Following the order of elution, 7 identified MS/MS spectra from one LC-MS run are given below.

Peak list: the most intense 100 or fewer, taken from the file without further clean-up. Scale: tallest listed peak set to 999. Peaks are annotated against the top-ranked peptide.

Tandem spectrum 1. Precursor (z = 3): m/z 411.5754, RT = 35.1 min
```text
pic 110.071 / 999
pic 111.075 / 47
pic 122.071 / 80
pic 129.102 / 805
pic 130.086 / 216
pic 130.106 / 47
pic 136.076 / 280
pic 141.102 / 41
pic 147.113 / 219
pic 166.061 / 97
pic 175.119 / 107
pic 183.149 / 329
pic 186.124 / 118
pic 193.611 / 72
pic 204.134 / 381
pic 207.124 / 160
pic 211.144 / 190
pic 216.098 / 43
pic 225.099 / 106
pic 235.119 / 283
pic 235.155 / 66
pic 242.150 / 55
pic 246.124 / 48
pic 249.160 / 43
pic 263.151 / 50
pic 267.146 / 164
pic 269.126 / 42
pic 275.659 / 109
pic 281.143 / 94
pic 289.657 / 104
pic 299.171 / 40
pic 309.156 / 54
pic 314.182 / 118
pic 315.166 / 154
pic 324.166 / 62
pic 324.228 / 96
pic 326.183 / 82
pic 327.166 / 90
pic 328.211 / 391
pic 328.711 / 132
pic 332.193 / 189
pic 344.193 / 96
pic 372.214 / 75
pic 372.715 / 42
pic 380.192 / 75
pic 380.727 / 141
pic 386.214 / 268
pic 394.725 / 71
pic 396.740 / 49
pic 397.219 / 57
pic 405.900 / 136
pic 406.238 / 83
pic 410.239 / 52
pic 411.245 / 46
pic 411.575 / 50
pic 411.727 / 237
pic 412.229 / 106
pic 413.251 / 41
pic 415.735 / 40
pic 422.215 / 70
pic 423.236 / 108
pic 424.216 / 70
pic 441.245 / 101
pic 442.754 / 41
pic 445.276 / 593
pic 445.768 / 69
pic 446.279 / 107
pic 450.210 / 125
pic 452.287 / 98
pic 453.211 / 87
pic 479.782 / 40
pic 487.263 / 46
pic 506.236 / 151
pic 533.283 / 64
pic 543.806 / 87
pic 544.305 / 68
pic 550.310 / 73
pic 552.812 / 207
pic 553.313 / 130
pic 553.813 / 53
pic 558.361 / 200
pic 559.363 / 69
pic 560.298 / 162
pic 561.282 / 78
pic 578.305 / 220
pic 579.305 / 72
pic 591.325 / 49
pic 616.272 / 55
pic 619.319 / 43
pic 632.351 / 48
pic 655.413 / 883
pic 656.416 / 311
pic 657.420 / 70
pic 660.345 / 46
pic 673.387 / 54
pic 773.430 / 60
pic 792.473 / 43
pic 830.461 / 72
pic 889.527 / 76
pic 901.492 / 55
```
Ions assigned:
immonium H	110.071
immonium H+i	111.075
y1-H2O	129.102
y1-NH3	130.086
y1-H2O+i	130.106
y1	147.113
int(PI-CO)	183.149
b2	186.124
y2	204.134
int(PH-CO)	207.124
int(PI)	211.144
int(GGT)	216.098
int(PH)	235.119
int(LQ)	242.150
b6-NH3²⁺	281.143
b6²⁺	289.657
int(LQG)	299.171
y3-H2O	314.182
y3-NH3	315.166
int(PIL)	324.228
b4-H2O	326.183
b4-NH3	327.166
y6²⁺	328.211
y6²⁺+i	328.711
y3	332.193
b4	344.193
b8-NH3²⁺	386.214
b8²⁺	394.725
y7²⁺	396.740
p-NH3³⁺	405.900
p-NH3³⁺+i	406.238
p³⁺	411.575
a5	413.251
b5-H2O	423.236
b5-NH3	424.216
b5	441.245
b9-NH3²⁺	442.754
y4	445.276
y4+i	446.279
int(PILQ)	452.287
b11²⁺	543.806
b11²⁺+i	544.305
a6	550.310
y11²⁺	552.812
y11²⁺+i	553.313
y11²⁺+2i	553.813
y5	558.361
y5+i	559.363
b6-H2O	560.298
b6-NH3	561.282
b6	578.305
b6+i	579.305
y6	655.413
y6+i	656.416
y6+2i	657.420
y7	792.473
y8	889.527
Best match: KGGTPHPILQGK
Conf.: near certain, 99%

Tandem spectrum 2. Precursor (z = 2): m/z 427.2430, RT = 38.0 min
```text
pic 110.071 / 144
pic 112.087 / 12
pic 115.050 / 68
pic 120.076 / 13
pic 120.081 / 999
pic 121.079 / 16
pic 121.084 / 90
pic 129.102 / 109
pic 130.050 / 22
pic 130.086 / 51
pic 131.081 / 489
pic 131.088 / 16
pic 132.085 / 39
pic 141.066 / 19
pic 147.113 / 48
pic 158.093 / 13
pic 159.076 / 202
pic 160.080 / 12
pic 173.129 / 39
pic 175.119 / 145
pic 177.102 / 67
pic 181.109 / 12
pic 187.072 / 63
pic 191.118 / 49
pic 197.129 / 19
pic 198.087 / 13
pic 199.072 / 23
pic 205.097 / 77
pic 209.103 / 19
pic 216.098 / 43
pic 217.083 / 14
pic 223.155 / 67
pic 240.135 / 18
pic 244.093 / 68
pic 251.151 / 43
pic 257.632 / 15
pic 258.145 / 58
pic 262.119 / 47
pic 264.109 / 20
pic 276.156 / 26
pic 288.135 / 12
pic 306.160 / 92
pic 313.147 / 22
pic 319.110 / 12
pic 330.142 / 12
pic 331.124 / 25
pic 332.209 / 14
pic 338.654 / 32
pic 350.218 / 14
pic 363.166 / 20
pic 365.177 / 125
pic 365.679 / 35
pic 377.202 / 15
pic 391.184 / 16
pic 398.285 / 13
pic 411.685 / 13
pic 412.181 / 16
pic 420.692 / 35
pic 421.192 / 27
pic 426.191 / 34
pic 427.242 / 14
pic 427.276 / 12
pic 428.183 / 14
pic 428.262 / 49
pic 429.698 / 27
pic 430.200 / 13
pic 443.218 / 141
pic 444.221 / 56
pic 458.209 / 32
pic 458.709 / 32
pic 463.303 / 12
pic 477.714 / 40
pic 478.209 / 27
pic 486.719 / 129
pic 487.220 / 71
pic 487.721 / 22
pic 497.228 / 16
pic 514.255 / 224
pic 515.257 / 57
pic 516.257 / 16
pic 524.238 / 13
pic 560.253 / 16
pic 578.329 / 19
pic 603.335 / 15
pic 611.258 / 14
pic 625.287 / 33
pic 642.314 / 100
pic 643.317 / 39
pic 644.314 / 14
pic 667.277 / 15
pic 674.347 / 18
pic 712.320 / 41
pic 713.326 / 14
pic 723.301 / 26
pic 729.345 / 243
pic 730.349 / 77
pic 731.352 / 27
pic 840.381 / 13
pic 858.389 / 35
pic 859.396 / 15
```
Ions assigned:
immonium H	110.071
y1-H2O	129.102
y1-NH3	130.086
y1	147.113
a2	223.155
b2	251.151
y2-H2O	258.145
y2	276.156
b3-H2O	332.209
b3	350.218
y3	391.184
p²⁺	427.242
b4	463.303
b5	578.329
y5	603.335
Best match: HIVLDEK
Conf.: very likely, 90%
Probably co-isolated: SAFGGESQAHMR (3+), giving b2 159.076, y1 175.119, y2 306.160, b4 363.166, y3 443.218, y4 514.255, y5 642.314, y6 729.345, y7 858.389

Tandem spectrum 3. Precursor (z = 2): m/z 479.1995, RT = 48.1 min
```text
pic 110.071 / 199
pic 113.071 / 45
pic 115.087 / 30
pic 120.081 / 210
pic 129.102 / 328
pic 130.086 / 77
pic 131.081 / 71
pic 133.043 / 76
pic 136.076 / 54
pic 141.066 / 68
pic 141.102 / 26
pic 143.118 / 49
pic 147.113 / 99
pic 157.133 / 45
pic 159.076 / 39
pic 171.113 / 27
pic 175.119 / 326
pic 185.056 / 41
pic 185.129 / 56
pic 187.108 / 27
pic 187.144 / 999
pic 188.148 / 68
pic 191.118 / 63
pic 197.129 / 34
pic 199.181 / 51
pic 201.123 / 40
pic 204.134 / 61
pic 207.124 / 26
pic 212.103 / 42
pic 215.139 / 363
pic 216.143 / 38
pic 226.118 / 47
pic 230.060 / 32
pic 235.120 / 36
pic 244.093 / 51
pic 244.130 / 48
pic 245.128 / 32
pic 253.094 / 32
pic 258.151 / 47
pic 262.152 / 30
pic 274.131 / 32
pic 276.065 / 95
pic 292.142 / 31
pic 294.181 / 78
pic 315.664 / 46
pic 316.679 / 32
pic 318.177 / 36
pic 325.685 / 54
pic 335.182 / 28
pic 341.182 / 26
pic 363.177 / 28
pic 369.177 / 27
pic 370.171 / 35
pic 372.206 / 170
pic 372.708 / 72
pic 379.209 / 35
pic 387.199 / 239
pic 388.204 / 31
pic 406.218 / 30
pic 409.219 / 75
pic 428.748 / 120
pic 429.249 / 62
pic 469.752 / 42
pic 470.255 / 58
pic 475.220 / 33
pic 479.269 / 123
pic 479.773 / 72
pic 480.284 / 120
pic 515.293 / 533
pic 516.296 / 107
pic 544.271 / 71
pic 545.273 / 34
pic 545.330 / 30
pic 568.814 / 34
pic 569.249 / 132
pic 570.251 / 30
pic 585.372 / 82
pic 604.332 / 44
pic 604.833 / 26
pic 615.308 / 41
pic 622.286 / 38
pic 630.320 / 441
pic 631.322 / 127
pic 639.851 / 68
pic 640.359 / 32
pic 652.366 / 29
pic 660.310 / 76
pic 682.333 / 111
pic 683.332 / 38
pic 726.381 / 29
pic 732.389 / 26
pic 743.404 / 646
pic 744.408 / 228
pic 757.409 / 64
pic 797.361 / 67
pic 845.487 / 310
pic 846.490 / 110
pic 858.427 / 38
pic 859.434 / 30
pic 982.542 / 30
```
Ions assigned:
immonium F	120.081
a1	133.043
y1	175.119
y2	262.152
b2	276.065
y3	409.219
y4	569.249
y4+i	570.251
y5	682.333
y5+i	683.332
y6	797.361
Best match: C[+57.0215]DLC[+57.0215]FSR
Conf.: very likely, 90%

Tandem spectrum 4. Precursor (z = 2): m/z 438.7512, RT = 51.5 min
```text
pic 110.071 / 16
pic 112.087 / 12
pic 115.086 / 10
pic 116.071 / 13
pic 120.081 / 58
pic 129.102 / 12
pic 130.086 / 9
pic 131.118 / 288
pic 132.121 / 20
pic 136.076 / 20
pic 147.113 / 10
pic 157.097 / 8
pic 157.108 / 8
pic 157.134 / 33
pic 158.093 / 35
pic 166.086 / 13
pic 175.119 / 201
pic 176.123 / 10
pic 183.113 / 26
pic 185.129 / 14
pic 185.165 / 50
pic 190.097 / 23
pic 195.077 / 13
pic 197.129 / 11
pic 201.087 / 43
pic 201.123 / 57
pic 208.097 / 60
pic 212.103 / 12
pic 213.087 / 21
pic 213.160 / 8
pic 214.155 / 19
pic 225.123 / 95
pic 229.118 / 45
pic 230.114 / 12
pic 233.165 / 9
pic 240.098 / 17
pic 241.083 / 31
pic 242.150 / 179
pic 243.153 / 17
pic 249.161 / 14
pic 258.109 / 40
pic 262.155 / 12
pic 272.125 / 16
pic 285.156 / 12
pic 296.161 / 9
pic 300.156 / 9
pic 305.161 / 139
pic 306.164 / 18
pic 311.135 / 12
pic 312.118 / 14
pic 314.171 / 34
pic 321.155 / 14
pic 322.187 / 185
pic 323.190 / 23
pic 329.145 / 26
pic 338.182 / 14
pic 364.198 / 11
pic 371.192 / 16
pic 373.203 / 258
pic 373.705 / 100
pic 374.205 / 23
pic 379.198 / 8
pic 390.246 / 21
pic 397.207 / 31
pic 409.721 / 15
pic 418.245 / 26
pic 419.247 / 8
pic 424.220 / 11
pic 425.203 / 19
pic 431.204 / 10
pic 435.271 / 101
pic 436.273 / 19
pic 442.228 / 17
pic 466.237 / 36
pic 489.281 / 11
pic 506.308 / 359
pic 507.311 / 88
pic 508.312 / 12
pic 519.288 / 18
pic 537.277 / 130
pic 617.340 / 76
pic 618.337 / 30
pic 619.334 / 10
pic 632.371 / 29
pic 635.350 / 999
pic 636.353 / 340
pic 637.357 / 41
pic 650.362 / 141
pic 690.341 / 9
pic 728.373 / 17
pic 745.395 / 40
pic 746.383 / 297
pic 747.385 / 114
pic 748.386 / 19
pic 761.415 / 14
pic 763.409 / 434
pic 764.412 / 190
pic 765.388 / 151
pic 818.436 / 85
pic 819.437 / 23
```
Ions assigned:
immonium R-NH3	112.087
immonium F	120.081
y1-H2O	157.108
int(AI-CO)	157.134
y1-NH3	158.093
y1	175.119
y1+i	176.123
int(AI)	185.129
int(EA)	201.087
a2	214.155
b2-NH3	225.123
int(QE-CO)	230.114
int(QE-H2O)	240.098
b2	242.150
b2+i	243.153
int(QE)	258.109
int(EAI-H2O)	296.161
y2-NH3	305.161
y2-NH3+i	306.164
int(QEA-H2O)	311.135
int(EAI)	314.171
y2	322.187
y2+i	323.190
int(QEA)	329.145
b3	371.192
y6-H2O²⁺	373.203
y6-H2O²⁺+i	373.705
y6-H2O²⁺+2i	374.205
y3-NH3	418.245
y3-NH3+i	419.247
b4-H2O	424.220
b4-NH3	425.203
y3	435.271
y3+i	436.273
b4	442.228
y4-NH3	489.281
y4	506.308
y4+i	507.311
y4+2i	508.312
y5-H2O	617.340
y5	635.350
y5+i	636.353
y5+2i	637.357
y6-H2O	745.395
y6-NH3	746.383
y6-NH3+i	747.385
y6-NH3+2i	748.386
y6	763.409
y6+i	764.412
Best match: IQEAIFR
Conf.: near certain, 99%

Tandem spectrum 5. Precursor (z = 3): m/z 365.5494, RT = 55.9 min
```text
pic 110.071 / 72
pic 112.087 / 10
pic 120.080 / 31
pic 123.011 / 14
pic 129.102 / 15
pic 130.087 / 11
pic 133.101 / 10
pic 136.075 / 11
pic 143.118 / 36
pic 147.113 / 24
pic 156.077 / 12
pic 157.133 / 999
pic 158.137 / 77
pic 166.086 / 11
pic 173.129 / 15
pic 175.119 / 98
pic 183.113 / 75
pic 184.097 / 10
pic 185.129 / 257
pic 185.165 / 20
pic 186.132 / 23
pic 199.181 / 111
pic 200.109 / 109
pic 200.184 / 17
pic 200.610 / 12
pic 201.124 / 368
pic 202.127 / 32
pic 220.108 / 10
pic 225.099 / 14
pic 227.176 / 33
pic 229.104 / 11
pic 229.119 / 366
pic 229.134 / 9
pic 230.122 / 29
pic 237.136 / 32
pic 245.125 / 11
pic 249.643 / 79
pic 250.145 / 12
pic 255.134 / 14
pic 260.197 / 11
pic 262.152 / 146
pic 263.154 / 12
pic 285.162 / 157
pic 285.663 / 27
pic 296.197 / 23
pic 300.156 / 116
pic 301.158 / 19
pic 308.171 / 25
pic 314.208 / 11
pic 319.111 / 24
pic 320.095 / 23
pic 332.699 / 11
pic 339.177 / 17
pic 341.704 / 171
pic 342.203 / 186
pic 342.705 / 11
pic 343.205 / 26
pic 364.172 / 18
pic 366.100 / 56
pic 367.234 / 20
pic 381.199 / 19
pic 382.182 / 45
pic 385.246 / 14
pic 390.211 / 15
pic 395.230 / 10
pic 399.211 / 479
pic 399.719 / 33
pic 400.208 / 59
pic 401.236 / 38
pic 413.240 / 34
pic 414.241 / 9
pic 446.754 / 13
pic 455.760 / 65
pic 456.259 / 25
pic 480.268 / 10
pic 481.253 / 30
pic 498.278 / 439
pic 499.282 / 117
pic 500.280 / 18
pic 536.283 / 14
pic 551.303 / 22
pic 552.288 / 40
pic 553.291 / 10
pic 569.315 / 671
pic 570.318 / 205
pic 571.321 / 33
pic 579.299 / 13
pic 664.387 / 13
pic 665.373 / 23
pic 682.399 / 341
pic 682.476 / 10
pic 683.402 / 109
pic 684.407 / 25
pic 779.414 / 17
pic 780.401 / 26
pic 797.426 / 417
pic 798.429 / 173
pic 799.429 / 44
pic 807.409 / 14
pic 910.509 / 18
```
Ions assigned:
immonium H	110.071
immonium R-NH3	112.087
a2	157.133
a2+i	158.137
y1	175.119
b2	185.129
b2+i	186.132
int(LL-CO)	199.181
y3²⁺	200.109
int(LL-CO)+i	200.184
y3²⁺+i	200.610
int(LD-CO)	201.124
int(LD-CO)+i	202.127
int(HS)	225.099
int(LL)	227.176
int(LD)	229.119
int(LD)+i	230.122
int(VH)	237.136
y2-NH3	245.125
y4²⁺	249.643
y4²⁺+i	250.145
y2	262.152
y2+i	263.154
y5²⁺	285.162
y5²⁺+i	285.663
int(DLA)	300.156
int(DLA)+i	301.158
int(AVH)	308.171
y6-H2O²⁺	332.699
y6²⁺	341.704
int(LLD)	342.203
int(LLD)+i	343.205
y3-H2O	381.199
y3-NH3	382.182
a4	385.246
y7-H2O²⁺	390.211
b4-H2O	395.230
y3	399.211
b4	413.240
b4+i	414.241
y8-H2O²⁺	446.754
y8²⁺	455.760
y8²⁺+i	456.259
y4-H2O	480.268
y4-NH3	481.253
y4	498.278
y4+i	499.282
y5-H2O	551.303
y5-NH3	552.288
y5-NH3+i	553.291
y5	569.315
y5+i	570.318
y5+2i	571.321
y6-H2O	664.387
y6-NH3	665.373
y6	682.399
y6+i	683.402
y6+2i	684.407
y7-H2O	779.414
y7-NH3	780.401
y7	797.426
y7+i	798.429
y7+2i	799.429
y8	910.509
Best match: ALLDLAVHSR
Conf.: near certain, 99%

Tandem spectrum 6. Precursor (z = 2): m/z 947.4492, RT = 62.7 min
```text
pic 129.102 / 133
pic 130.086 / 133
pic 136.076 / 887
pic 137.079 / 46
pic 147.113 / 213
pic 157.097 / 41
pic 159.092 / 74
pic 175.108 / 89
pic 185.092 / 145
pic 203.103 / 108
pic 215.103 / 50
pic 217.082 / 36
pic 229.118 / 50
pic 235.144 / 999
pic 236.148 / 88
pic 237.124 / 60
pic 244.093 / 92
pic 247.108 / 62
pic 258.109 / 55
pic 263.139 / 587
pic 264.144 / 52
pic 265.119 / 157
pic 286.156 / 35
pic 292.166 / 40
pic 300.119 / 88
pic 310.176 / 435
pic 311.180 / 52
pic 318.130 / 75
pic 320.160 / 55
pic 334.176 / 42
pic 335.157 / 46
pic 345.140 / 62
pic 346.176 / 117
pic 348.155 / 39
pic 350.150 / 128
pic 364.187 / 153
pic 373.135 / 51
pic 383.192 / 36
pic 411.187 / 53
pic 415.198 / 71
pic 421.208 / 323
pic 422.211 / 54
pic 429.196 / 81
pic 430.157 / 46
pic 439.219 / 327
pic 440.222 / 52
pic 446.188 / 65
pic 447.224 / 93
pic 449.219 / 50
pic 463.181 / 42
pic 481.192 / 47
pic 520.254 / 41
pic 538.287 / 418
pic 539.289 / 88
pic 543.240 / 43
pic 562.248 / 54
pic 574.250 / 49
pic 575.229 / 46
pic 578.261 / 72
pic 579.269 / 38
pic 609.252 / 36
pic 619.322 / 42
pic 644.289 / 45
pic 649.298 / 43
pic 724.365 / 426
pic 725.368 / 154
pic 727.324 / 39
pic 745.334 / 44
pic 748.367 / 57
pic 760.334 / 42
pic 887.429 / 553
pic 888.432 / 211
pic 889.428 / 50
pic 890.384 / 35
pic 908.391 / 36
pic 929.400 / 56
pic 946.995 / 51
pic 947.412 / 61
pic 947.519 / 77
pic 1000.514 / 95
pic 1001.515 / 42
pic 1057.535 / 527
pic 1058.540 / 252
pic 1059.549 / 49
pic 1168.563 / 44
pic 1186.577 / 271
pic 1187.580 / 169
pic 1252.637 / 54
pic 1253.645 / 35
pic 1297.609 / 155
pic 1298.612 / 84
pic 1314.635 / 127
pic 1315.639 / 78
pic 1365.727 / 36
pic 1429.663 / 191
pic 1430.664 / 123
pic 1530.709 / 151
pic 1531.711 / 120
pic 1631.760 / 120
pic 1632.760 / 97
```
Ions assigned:
y1-H2O	129.102
y1-NH3	130.086
immonium Y	136.076
immonium Y+i	137.079
y1	147.113
immonium W	159.092
int(TT-CO)	175.108
int(TT-H2O)	185.092
int(TT)	203.103
int(TD)	217.082
int(VE)	229.118
a2	235.144
a2+i	236.148
int(YT-CO)	237.124
int(DQ)	244.093
int(YT-H2O)	247.108
int(QE)	258.109
b2	263.139
b2+i	264.144
int(YT)	265.119
int(WV)	286.156
y2-H2O	292.166
int(TTD-H2O)	300.119
y2	310.176
y2+i	311.180
int(TTD)	318.130
int(GIY)	334.176
int(TDQ)	345.140
b3-H2O	346.176
int(YW)	350.150
b3	364.187
int(DQE)	373.135
int(WVE)	415.198
y3-H2O	421.208
y3-H2O+i	422.211
int(DQEG)	430.157
y3	439.219
y3+i	440.222
int(TTDQ)	446.188
b4-H2O	447.224
int(YWV)	449.219
int(YTTD)	481.192
int(GIYW)	520.254
y4	538.287
y4+i	539.289
b5-H2O	562.248
int(YWVE)	578.261
int(YWVE)+i	579.269
y5	724.365
y5+i	725.368
y6	887.429
y6+i	888.432
y6+2i	889.428
y7	1000.514
y7+i	1001.515
y8	1057.535
y8+i	1058.540
y8+2i	1059.549
y9-H2O	1168.563
y9	1186.577
y9+i	1187.580
y10-NH3	1297.609
y10-NH3+i	1298.612
y10	1314.635
y10+i	1315.639
y11	1429.663
y11+i	1430.664
y12	1530.709
y12+i	1531.711
y13	1631.760
y13+i	1632.760
Best match: VYTTDQEGIYWVEYK
Conf.: near certain, 99%

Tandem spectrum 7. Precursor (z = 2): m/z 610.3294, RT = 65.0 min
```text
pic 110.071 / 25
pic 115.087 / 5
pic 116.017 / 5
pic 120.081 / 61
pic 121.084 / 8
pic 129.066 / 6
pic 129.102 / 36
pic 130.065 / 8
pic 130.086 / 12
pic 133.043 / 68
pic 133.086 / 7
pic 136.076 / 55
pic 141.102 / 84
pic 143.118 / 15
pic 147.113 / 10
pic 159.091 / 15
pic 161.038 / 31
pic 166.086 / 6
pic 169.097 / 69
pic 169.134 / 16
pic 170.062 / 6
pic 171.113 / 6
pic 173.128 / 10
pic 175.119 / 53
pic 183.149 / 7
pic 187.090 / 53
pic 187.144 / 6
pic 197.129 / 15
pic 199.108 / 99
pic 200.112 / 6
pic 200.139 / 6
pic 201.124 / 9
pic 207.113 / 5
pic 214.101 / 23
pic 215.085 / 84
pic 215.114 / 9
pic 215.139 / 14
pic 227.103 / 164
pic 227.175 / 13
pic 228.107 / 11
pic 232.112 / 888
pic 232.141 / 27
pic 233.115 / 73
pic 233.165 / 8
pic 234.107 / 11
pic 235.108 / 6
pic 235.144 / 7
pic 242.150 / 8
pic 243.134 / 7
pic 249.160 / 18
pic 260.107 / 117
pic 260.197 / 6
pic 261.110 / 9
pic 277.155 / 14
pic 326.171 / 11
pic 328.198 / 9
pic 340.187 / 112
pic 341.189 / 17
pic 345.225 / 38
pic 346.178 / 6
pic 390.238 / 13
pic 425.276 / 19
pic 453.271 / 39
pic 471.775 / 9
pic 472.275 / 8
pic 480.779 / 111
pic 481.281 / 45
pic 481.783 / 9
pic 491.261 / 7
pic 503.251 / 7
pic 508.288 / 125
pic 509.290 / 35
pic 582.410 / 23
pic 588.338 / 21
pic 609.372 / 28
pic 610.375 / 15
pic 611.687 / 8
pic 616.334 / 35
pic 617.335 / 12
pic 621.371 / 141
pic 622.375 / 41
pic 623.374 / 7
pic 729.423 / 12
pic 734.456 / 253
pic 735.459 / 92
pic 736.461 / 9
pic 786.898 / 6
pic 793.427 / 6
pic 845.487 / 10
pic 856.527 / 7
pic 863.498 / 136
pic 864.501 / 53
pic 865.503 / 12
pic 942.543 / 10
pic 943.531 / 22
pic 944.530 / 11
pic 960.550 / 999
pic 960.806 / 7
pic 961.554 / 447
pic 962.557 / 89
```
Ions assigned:
a1	133.043
immonium Y	136.076
int(IG-CO)	143.118
int(VP-CO)	169.134
int(IG)	171.113
y1	175.119
int(VP)	197.129
int(PE-CO)	199.108
int(PE-CO)+i	200.112
y2-NH3	215.114
int(EL-CO)	215.139
int(PE)	227.103
int(LL)	227.175
int(PE)+i	228.107
a2	232.112
y2	232.141
a2+i	233.115
int(EL)	243.134
int(LY-CO)	249.160
b2	260.107
b2+i	261.110
int(LY)	277.155
int(VPE)	326.171
y3-NH3	328.198
int(PEL)	340.187
int(PEL)+i	341.189
y3	345.225
int(LLY)	390.238
int(PELL)	453.271
y8-H2O²⁺	471.775
y8-H2O²⁺+i	472.275
y8²⁺	480.779
y8²⁺+i	481.281
y8²⁺+2i	481.783
y4-NH3	491.261
y4	508.288
y4+i	509.290
int(PELLY)	616.334
int(PELLY)+i	617.335
y5	621.371
y5+i	622.375
y5+2i	623.374
int(PELLYI)	729.423
y6	734.456
y6+i	735.459
y6+2i	736.461
y7-H2O	845.487
y7	863.498
y7+i	864.501
y7+2i	865.503
y8-H2O	942.543
y8-NH3	943.531
y8-NH3+i	944.530
y8	960.550
y8+i	961.554
y8+2i	962.557
Best match: C[+57.0215]VPELLYIGR
Conf.: near certain, 99%

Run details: Digestion was done with trypsin. Instrument used: Orbitrap Exploris 480. Fragmentation used: HCD.